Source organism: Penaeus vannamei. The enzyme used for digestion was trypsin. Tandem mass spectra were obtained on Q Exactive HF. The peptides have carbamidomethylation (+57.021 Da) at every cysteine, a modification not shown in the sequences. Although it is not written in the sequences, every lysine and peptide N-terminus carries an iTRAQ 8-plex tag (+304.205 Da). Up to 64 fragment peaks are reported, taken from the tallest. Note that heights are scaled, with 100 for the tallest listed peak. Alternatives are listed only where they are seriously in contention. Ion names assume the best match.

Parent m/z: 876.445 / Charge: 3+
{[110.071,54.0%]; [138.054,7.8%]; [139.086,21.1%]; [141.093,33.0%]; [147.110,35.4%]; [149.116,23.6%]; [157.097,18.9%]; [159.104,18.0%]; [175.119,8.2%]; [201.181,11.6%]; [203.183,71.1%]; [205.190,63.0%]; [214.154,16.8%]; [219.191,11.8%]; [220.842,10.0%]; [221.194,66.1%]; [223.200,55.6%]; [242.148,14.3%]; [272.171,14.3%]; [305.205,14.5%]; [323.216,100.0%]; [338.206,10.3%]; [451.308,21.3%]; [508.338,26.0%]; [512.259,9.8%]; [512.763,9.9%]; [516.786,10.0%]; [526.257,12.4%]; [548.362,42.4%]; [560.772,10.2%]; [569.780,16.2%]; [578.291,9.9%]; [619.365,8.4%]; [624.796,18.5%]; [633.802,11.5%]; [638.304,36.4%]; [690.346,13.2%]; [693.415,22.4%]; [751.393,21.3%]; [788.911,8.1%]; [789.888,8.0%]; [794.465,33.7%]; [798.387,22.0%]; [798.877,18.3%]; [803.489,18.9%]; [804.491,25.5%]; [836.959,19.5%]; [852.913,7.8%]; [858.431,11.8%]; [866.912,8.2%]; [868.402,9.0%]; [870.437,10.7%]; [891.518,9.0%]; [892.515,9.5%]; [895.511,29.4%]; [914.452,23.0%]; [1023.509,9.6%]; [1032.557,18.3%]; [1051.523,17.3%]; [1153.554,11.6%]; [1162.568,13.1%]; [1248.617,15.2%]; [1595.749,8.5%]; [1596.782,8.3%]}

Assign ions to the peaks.
imm H: 110.071
y1: 451.308
y2: 508.338
y7++: 516.786
b6++: 526.257
b7-H2O++: 560.772
b7++: 569.780
y3-NH3: 619.365
b8-H2O++: 624.796
b8++: 633.802
b3: 638.304
b9++: 690.346
y4: 693.415
b4: 751.393
y12++: 788.911
y5: 794.465
b11++: 798.387
b12++: 866.912
precursor-H2O+++: 870.437
y6: 895.511
b5: 914.452
y7: 1032.557
b6: 1051.523
y9: 1248.617
b11: 1595.749

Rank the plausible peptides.
MSDIYHSQLTDHTTGQGK
ID confidence: 99%